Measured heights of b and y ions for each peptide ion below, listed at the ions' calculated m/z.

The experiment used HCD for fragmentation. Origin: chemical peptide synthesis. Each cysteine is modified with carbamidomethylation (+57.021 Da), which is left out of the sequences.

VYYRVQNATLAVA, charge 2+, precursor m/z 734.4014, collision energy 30
189.12	400	y(2)
260.16	57	y(3)
263.14	128	b(2)
373.24	29	y(4)
462.24	143	b(7)^2
497.76	371	b(8)^2
548.28	585	b(9)^2
582.30	243	b(4)
604.82	200	b(10)^2
640.34	171	b(11)^2
681.37	71	b(5)
809.43	185	b(6)
923.47	128	b(7)
994.51	285	b(8)
1095.56	685	b(9)
1205.66	29	y(11)
1208.64	328	b(10)
1279.68	999	b(11)

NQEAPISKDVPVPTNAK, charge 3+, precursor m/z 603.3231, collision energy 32
147.11	30	y(1)
218.15	40	y(2)
243.11	310	b(2)
265.65	40	y(5)^2
332.19	60	y(3)
363.71	120	y(7)^2
372.15	140	b(3)
413.25	10	y(8)^2
433.24	30	y(4)
492.24	70	b(9)^2
530.29	999	y(5)
578.32	40	y(11)^2
629.36	60	y(6)
653.33	10	b(6)
683.39	390	y(13)^2
718.91	210	y(14)^2
726.41	809	y(7)
783.43	210	y(15)^2
825.48	70	y(8)
940.51	110	y(9)
983.48	100	b(9)
1068.60	30	y(10)
1082.55	60	b(10)
1155.64	80	y(11)

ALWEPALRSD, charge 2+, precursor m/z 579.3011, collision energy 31
185.13	70	b(2)
329.68	170	y(6)^2
371.21	110	b(3)
377.18	30	y(3)
487.24	20	y(8)^2
490.26	20	y(4)
500.25	70	b(4)
561.30	40	y(5)
658.35	999	y(6)
787.39	200	y(7)
973.47	160	y(8)

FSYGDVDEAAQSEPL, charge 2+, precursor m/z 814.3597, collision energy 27
132.10	20	y(1)
229.15	999	y(2)
235.11	10	b(2)
398.17	10	b(3)
570.22	10	b(5)
573.29	20	y(5)
669.29	20	b(6)
784.31	20	b(7)
913.36	20	b(8)
984.39	50	b(9)
1055.43	30	b(10)
1183.49	30	b(11)
1270.52	10	b(12)
1399.56	40	b(13)

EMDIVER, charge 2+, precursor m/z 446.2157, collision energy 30
175.12	270	y(1)
258.66	20	y(4)^2
261.09	30	b(2)
304.16	340	y(2)
376.12	20	b(3)
403.23	999	y(3)
516.31	330	y(4)
631.34	819	y(5)
762.38	60	y(6)

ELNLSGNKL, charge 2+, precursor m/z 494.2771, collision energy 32
132.10	230	y(1)
243.13	220	b(2)
260.20	280	y(2)
316.19	10	y(6)^2
357.18	180	b(3)
374.24	90	y(3)
428.73	40	b(8)^2
431.26	340	y(4)
470.26	20	b(4)
518.29	999	y(5)
631.38	320	y(6)
745.42	509	y(7)
856.45	40	b(8)

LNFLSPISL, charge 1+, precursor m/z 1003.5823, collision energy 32
219.13	180	y(2)
228.13	809	b(2)
332.22	100	y(3)
375.20	859	b(3)
429.27	999	y(4)
488.29	60	b(4)
516.30	270	y(5)
575.32	140	b(5)
672.37	100	b(6)
785.46	30	b(7)
872.49	80	b(8)
890.50	70	y(8)

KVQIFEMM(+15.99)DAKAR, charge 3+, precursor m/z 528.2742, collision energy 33
175.12	306	y(1)
187.63	41	y(3)^2
223.15	408	y(4)^2
228.17	184	b(2)
246.16	367	y(2)
280.66	122	y(5)^2
308.69	20	b(5)^2
354.18	265	y(6)^2
356.23	163	b(3)
373.22	41	b(6)^2
374.25	408	y(3)
419.70	489	y(7)^2
445.29	653	y(4)
469.31	285	b(4)
484.22	163	y(8)^2
512.25	20	b(8)^2
557.75	591	y(9)^2
560.32	999	y(5)
605.29	41	b(10)^2
614.30	367	y(10)^2
616.38	184	b(5)
669.33	367	b(11)^2
678.33	347	y(11)^2
707.35	387	y(6)
727.86	224	y(12)^2
745.42	489	b(6)
838.39	285	y(7)
876.46	204	b(7)
967.43	224	y(8)
1114.50	306	y(9)
1138.53	20	b(9)
1227.59	82	y(10)

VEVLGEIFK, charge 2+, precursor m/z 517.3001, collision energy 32
147.11	50	y(1)
229.12	999	b(2)
294.18	220	y(2)
328.19	160	b(3)
353.71	30	y(6)^2
407.27	130	y(3)
536.31	30	y(4)
593.33	450	y(5)
706.41	509	y(6)
805.48	839	y(7)
934.52	240	y(8)

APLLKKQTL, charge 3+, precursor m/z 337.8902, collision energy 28
132.10	303	y(1)
169.10	157	b(2)
233.15	258	y(2)
309.20	90	y(5)^2
361.21	79	y(3)
365.74	438	y(6)^2
422.29	954	y(7)^2
470.81	999	y(8)^2
489.30	460	y(4)
617.40	842	y(5)
730.48	875	y(6)
843.57	292	y(7)

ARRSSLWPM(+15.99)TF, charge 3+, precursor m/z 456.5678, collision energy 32
166.09	420	y(1)
192.63	10	b(3)^2
236.14	10	b(4)^2
267.13	120	y(2)
279.66	20	b(5)^2
336.20	90	b(6)^2
429.24	999	b(7)^2
477.77	180	b(8)^2
551.28	230	b(9)^2
601.81	30	b(10)^2
671.39	30	b(6)
857.47	30	b(7)

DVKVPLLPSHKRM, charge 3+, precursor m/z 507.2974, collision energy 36
150.06	10	y(1)
215.10	60	b(2)
270.16	30	b(5)^2
286.16	120	y(4)^2
306.16	50	y(2)
329.68	70	y(5)^2
343.20	80	b(3)
378.20	659	y(6)^2
434.25	110	y(3)
434.74	240	y(7)^2
442.27	380	b(4)
491.29	40	y(8)^2
539.32	90	b(5)
539.81	919	y(9)^2
571.31	110	y(4)
589.35	180	y(10)^2
652.40	230	b(6)
653.39	120	y(11)^2
658.35	170	y(5)
755.40	999	y(6)
765.49	40	b(7)
868.48	100	y(7)
981.57	40	y(8)
1078.62	60	y(9)

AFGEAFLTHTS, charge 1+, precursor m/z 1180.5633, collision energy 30
219.11	200	b(2)
276.13	100	b(3)
344.16	999	y(3)
405.18	350	b(4)
445.20	709	y(4)
476.21	250	b(5)
558.29	330	y(5)
623.28	450	b(6)
705.36	290	y(6)
736.37	250	b(7)
776.39	170	y(7)
837.41	220	b(8)
962.46	200	y(9)
974.47	500	b(9)
1075.52	390	b(10)

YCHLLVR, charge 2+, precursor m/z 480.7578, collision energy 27
175.12	120	y(1)
274.19	60	y(2)
319.21	829	y(5)^2
324.10	210	b(2)
387.27	230	y(3)
399.23	559	y(6)^2
461.16	150	b(3)
500.36	380	y(4)
574.24	60	b(4)
637.41	999	y(5)
687.33	50	b(5)
786.40	30	b(6)
797.45	180	y(6)